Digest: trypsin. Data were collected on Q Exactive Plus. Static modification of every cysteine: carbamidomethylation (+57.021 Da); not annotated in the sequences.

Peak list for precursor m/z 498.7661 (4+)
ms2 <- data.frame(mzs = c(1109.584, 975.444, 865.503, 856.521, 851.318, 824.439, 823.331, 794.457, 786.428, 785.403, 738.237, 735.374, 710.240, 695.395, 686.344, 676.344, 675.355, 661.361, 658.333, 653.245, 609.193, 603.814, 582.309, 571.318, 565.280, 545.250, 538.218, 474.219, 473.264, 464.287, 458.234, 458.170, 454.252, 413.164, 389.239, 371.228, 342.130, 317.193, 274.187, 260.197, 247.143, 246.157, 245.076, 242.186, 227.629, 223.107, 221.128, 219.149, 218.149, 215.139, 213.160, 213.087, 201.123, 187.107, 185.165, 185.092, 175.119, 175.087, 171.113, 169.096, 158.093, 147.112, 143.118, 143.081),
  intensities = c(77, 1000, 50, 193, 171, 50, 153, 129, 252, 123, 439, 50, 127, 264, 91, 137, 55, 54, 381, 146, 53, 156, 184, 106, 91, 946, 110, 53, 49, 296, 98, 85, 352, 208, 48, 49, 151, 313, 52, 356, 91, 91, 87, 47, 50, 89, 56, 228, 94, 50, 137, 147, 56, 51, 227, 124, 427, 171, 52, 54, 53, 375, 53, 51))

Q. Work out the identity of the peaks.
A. 158.093 is y1-NH3 | 175.119 is y1 | 227.629 is y4++ | 246.157 is y2 | 317.193 is y3 | 342.130 is internal PDE | 413.164 is internal PDEA | 454.252 is y4 | 545.250 is b4 | 565.280 is y5-NH3 | 582.309 is y5 | 603.814 is y11++ | 658.333 is b5 | 695.395 is y6 | 786.428 is b6 | 794.457 is y7 | 865.503 is y8

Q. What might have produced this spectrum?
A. CRLDIKPDEAVLQHAAR
Chance of being right: 99%

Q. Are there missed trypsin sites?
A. The number of missed sites is 1: after R2.

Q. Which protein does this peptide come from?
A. Apical junction component 1 homolog (Ajm1, A2AJA9), residues 186 to 202.

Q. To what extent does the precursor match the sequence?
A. The calculated value is m/z 498.7665, and the resulting error is -0.9 ppm.